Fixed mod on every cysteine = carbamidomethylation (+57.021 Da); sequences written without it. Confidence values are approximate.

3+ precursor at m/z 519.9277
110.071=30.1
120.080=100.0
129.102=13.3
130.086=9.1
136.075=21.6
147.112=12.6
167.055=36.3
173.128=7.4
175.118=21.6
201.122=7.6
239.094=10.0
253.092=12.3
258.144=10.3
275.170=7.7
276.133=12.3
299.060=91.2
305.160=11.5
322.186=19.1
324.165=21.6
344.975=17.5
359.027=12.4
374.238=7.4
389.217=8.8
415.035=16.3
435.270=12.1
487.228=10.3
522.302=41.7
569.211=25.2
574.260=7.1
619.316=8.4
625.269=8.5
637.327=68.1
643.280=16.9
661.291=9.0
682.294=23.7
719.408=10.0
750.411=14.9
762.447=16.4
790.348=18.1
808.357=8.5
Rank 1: SVHYSSFLDSLFR
Probability correct: 0.99
Elemental formula: C72H104N18O21
Calculated mass: 1556.7623 Da
Precursor mass error: -0.7 ppm
Share of listed intensity explained: 56%
Backbone bonds with an ion: 10 of 12
Source protein: Eukaryotic translation initiation factor 3 subunit J (EIF3J, A0A671VB97)
Taxon: Sparus aurata
Measured neutral mass: 1556.761 Da
Order not fixed by the main ion series: S1-H3
Fragment ions: [(120.080, "F immonium"), (637.327, "y5"), (522.302, "y4"), (110.071, "H immonium"), (136.075, "Y immonium"), (324.165, "b3"), (175.118, "y1"), (322.186, "y2"), (790.348, "b7-H2O"), (643.280, "b6-H2O"), (750.411, "y6"), (435.270, "y3"), (305.160, "y2-NH3"), (487.228, "b4"), (661.291, "b6"), (808.357, "b7"), (619.316, "y5-H2O"), (201.122, "internal SL"), (173.128, "internal SL-CO"), (574.260, "b5")]

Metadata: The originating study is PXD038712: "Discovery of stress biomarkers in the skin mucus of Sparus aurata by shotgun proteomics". The biological material was derived from Sparus aurata. Experimental condition: material: skin mucus; treatment: hypoxia. Proteins were subjected to digestion with trypsin. Note that the instrument was Q Exactive.